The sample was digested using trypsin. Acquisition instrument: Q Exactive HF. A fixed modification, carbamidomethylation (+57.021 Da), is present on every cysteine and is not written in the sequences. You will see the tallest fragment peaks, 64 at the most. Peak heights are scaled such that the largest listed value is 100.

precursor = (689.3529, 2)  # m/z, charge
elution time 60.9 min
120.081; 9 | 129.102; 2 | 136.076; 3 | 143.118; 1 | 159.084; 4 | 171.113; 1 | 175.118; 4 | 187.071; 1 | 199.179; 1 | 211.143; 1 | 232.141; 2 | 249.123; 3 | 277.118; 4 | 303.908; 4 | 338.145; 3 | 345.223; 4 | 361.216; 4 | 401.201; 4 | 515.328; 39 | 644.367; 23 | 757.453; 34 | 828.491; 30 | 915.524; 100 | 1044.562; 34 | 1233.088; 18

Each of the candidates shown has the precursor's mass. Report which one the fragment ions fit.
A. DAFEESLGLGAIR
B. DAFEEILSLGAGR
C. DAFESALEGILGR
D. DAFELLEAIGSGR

C
Tally of matched b and y ions: 4 for A, 5 for B, 10 for C and 5 for D.

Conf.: confident
Fragment assignments:
| m/z | ion |
|---|---|
| 120.081 | Imm-F |
| 143.118 | int GI-CO |
| 171.113 | int GI |
| 175.118 | y(1) |
| 187.071 | b(2) |
| 232.141 | y(2) |
| 249.123 | int FE-CO |
| 277.118 | int FE |
| 345.223 | y(3) |
| 401.201 | int ESAL |
| 515.328 | y(5) |
| 644.367 | y(6) |
| 757.453 | y(7) |
| 828.491 | y(8) |
| 915.524 | y(9) |
| 1044.562 | y(10) |